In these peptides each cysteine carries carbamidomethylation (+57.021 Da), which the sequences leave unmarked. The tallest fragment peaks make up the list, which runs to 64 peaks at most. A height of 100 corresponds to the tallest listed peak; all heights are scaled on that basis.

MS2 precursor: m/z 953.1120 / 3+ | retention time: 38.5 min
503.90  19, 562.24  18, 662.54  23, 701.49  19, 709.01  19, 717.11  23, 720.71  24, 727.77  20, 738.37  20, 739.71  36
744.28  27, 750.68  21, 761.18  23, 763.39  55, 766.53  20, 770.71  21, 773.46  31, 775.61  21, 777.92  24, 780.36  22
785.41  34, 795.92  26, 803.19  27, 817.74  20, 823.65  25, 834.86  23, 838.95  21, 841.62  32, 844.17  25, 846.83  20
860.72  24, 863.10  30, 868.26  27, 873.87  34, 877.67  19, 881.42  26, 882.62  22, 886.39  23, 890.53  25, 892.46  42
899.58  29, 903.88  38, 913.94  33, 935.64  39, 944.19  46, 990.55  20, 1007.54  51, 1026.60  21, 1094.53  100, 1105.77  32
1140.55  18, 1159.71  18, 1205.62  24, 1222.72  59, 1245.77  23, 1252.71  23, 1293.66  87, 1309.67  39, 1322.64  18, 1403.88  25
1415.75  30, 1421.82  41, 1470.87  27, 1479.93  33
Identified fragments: 763.39 y7; 892.46 y8 +E; 1007.54 y9 +D; 1094.53 y10 +S; 1222.72 y11 +Q; 1293.66 y12 +A; 1421.82 y13 +Q; 868.26 y16^2 +AEL; 1205.62 y11-17; 823.65 y15-18^2; 562.24 b5-18; 662.54 y6 or b12^2
Candidates, best first: {"GYTEEITESLAELQAQSDETSTAVER": "90%"}
Chemical formula: C118H189N31O51
Share of listed intensity explained: 29%
Bond coverage: 8 of 25
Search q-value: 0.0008
Observed mass: 2856.314 Da
Order not fixed by the main ion series: G1-L10, A11-L13, T20-R26

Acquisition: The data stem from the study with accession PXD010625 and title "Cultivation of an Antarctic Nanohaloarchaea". Experimental condition: run type: fraction series; organism: Candidatus Nanohaloarchaeum antarcticus with Halorubrum lacusprofundi (enrichment co-culture); material: cells (whole cell protein extract); extract: SDS-PAGE gel slice, in-gel trypsin digest; fraction: gel slice 95-175 kDa. The proteins underwent trypsin digestion. Spectra from Orbitrap Fusion Lumos. The fragment scans are low resolution (about ±0.5 m/z).